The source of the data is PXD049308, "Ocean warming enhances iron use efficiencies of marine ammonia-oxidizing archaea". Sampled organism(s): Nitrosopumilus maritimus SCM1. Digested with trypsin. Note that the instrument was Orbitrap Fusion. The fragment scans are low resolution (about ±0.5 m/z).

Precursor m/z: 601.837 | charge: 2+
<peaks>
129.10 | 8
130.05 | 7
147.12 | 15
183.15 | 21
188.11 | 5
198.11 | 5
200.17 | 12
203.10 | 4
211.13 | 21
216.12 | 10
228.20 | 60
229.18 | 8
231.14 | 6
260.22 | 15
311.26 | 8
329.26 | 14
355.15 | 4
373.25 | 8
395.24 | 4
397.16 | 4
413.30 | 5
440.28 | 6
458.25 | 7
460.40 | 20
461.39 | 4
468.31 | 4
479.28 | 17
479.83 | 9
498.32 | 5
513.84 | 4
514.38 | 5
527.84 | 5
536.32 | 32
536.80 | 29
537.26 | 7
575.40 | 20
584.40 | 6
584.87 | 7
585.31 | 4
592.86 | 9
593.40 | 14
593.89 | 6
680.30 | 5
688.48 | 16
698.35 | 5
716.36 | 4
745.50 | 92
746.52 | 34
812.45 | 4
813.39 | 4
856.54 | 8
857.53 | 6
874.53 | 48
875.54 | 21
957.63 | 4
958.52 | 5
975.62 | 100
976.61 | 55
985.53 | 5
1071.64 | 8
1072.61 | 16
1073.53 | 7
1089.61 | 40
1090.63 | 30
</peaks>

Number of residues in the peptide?
The peptide has 11 residues.

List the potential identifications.
1) INTEGLDSILK	0.99

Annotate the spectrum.
y1-H2O = 129.10, y1 = 147.12, a2 = 200.17, b2-NH3 = 211.13, b2 = 228.20, y2 = 260.22, b3-H2O = 311.26, b3 = 329.26, y3 or y7++ = 373.25, b4-H2O = 440.28, b4 = 458.25, y4 = 460.40, y4 13C = 461.39, y9-H2O++ = 479.28, b5-NH3 = 498.32, y10-H2O++ = 536.32, y5 = 575.40, precursor-H2O++ = 592.86, y6 = 688.48, y7 = 745.50, y7 13C = 746.52, b8-H2O = 812.45, b8-NH3 = 813.39, y8-H2O = 856.54, y8 = 874.53, y8 13C = 875.54, y9-H2O = 957.63, y9-NH3 = 958.52, y9 = 975.62, y9 13C = 976.61, y10-H2O = 1071.64, y10-NH3 = 1072.61, y10-NH3 13C = 1073.53, y10 = 1089.61, y10 13C = 1090.63

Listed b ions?
b2, b3 and b4.

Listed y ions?
y1, y2, y4, y5, y6, y7, y8, y9 and y10.

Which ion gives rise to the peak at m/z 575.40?
That peak, m/z 575.40, is y5: the last 5 residues (DSILK), charge 1+.